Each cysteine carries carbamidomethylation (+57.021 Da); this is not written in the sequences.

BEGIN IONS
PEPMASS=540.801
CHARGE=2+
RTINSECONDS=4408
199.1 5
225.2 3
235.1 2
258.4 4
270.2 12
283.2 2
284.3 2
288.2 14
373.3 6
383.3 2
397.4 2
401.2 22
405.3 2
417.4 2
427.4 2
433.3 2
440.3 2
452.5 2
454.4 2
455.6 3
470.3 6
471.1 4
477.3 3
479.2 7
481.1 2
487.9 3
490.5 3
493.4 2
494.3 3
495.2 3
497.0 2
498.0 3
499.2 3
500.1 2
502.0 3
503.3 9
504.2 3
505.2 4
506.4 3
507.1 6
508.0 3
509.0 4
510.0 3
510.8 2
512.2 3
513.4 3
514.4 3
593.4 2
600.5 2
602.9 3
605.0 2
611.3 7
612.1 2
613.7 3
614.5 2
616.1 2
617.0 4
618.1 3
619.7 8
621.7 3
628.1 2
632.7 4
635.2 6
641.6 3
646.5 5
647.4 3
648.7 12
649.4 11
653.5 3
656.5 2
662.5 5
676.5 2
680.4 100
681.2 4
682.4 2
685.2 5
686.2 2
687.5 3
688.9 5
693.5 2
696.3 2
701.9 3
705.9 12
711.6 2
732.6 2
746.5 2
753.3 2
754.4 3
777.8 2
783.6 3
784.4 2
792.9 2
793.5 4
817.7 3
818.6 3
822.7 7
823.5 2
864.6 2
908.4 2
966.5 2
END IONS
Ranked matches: {"DTAIPLPPEK": "almost certain"}
Modified residues: none
Formula: C49H81N11O16
Monoisotopic mass: 1079.5863 Da
Matched intensity: 37%
Observed mass: 1079.587 Da
Peak labels: [(680.4, "y6"), (401.2, "b4"), (288.2, "b3"), (270.2, "b3-H2O"), (611.3, "b6"), (470.3, "y4"), (199.1, "b2-H2O"), (793.5, "y7"), (681.2, "y6 iso1"), (593.4, "b6-H2O"), (864.6, "y8")]

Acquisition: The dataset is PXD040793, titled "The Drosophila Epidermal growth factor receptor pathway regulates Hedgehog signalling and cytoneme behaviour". Origin (species): Drosophila melanogaster. The study asks how the EGFR pathway regulates Hedgehog signalling and cytoneme behaviour in Drosophila epithelia, with a focus on the Hh co-receptor Ihog. To find Ihog-binding proteins, larvae expressing Ihog-RFP or RFP alone were lysed, the tagged proteins were pulled down with RFP-Trap beads, and the co-precipitated proteins were identified by LC-MS/MS. Experimental condition: material: whole larvae; genotype: act-Gal4, Gal80ts > UAS-Ihog-RFP; treatment: RFP-Trap pull-down of Ihog-RFP; time: 18 h transgene expression; extract: RFP-Trap immunoprecipitate. Protease used: trypsin. Run on LTQ Orbitrap Velos, fragmented with CID. Fragment m/z values are accurate only to about 0.5.